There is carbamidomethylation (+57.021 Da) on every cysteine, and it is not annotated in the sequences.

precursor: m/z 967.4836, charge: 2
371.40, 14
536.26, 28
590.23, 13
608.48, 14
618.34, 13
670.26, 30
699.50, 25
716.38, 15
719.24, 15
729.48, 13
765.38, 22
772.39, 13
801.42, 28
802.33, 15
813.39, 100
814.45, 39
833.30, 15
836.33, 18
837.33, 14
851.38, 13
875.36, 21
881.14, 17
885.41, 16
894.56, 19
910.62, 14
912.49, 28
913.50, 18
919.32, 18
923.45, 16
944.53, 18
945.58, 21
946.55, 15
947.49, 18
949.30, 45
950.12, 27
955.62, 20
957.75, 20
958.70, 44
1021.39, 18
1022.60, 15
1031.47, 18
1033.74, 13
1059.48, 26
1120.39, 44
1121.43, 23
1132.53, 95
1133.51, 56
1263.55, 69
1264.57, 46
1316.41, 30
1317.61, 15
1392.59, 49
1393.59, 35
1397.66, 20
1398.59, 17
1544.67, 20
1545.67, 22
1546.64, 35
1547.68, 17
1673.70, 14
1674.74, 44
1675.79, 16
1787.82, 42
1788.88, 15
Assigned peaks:
- 618.34: y5
- 875.36: y7
- 1031.47: y8
- 608.48: y10++
- 729.48: y12++
- 1673.70: y14
- 881.14: y15++
- 590.23: b5
- 719.24: b6
- 1059.48: b9
- 1546.64: b13
- 1674.74: b14
- 1787.82: b15
- 894.56: b15++
- 772.39: b7-H2O
- 885.41: b8-H2O
- 958.70: prec-H2O++
- 1547.68: b13 isotope
- 1675.79: b14 isotope
- 1788.88: b15 isotope
Peptide matches: {"(ac)-MSSELEALRQETEQLK": "strong"}
Modified residues: acetylation on the N-terminus
Molecular formula: C80H136N22O31S
Precursor error: +3.3 ppm
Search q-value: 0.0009

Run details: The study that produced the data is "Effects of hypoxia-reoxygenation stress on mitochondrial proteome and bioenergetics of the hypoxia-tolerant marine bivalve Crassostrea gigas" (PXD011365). The biological source of the sample is Magallana gigas. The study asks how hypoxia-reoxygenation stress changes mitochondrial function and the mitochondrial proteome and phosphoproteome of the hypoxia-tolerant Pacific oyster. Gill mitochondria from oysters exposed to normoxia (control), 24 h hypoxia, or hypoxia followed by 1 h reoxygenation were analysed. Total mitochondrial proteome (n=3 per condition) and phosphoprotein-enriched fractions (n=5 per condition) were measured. Conditions of this sample: material: gill mitochondria; extract: phosphoprotein-enriched mitochondrial proteins. Digestion was done with trypsin. Fragment tolerance: 0.5 m/z.